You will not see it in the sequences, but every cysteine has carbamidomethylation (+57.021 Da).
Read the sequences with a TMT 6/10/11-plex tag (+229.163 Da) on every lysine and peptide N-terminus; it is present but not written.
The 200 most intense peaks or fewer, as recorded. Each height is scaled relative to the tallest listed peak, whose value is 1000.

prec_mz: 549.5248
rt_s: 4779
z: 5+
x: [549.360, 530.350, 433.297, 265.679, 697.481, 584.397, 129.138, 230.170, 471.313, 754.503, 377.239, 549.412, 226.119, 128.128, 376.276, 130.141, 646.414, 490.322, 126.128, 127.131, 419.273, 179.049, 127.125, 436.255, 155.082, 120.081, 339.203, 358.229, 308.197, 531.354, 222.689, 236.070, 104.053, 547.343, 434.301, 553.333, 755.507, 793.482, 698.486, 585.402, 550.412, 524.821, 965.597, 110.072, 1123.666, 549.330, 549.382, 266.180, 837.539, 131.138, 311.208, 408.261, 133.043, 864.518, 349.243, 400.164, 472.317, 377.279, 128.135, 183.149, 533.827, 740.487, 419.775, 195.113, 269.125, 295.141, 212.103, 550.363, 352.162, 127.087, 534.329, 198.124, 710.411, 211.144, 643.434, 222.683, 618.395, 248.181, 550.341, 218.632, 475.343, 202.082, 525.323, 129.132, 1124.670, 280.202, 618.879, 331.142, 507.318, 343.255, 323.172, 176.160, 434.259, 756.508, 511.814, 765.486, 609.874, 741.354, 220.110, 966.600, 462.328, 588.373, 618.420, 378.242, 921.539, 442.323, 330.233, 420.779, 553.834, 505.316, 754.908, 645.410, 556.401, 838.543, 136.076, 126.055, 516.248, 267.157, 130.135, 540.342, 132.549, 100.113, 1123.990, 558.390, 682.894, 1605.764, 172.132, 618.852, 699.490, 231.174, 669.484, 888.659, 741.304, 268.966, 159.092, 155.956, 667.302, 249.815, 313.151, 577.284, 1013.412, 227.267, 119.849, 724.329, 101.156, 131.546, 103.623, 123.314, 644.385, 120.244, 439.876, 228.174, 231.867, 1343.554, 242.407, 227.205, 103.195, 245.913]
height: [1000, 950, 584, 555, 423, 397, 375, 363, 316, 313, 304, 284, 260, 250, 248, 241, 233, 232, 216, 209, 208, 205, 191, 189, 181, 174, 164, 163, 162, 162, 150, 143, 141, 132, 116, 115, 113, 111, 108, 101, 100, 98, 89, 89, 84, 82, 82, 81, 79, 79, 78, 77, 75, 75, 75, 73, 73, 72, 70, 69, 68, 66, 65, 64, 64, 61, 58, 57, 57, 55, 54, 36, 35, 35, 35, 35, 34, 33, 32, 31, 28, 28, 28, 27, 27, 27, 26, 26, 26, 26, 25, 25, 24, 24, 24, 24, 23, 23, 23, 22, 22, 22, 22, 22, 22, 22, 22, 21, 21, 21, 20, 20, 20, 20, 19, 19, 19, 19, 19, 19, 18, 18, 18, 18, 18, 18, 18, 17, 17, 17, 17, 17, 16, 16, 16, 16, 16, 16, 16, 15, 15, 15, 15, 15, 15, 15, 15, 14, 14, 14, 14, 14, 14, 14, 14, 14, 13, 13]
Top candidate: QILLGPNTGLSGGMPGALPPLPGK (confident, 99%)
Formula: C119[13C]8H213N29[15N]2O33S | Monoisotopic mass: 2742.5872 Da | Explained intensity: 62%
Assigned peaks: 376.276 [y1]; 433.297 [y2]; 530.350 [y3]; 265.679 [y3(2+)]; 643.434 [y4]; 740.487 [y5]; 837.539 [y6]; 419.273 [y6(2+)]; 588.373 [y10(2+)]; 358.229 [b1]; 471.313 [b2]; 584.397 [b3]; 697.481 [b4]; 754.503 [b5]; 965.597 [b7]; 1123.666 [b9]; 330.233 [a1]; 556.401 [a3]; 669.484 [a4]; 127.087 [internal GP-CO]; 155.082 [internal GP]; 183.149 [internal LP-CO]; 195.113 [internal PP]; 202.082 [internal SGG]; 211.144 [internal LP]; 212.103 [internal PN]; 226.119 [internal PGA]; 269.125 [internal GPN]; 295.141 [internal PNT-H2O]; 308.197 [internal LPP]; 313.151 [internal PNT]; 339.203 [internal PGAL]; 436.255 [internal PGALP]; 104.053 [imm M]; 230.170 [whole tag]; 126.128 [tag reporter]; 127.125 [tag reporter]; 127.131 [tag reporter]; 128.128 [tag reporter]; 128.135 [tag reporter]; 129.132 [tag reporter]; 129.138 [tag reporter]; 130.135 [tag reporter]; 130.141 [tag reporter]; 131.138 [tag reporter]; 231.174 [whole tag+i]; 266.180 [y3(2+)+i]; 377.279 [y1+i]; 419.775 [y6(2+)+i]; 434.301 [y2+i]; 472.317 [b2+i]; 531.354 [y3+i]; 585.402 [b3+i]; 698.486 [b4+i]; 699.490 [b4+2i]; 755.507 [b5+i]; 756.508 [b5+2i]; 838.543 [y6+i]; 966.600 [b7+i]; 1124.670 [b9+i]

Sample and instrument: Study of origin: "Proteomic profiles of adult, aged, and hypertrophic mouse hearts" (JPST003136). Taxon: Mus musculus. Experimental condition: strain: C57BL/6J; material: heart left ventricle. Cleaved with trypsin. The fragmentation method was HCD, and the measurements were made on Q Exactive.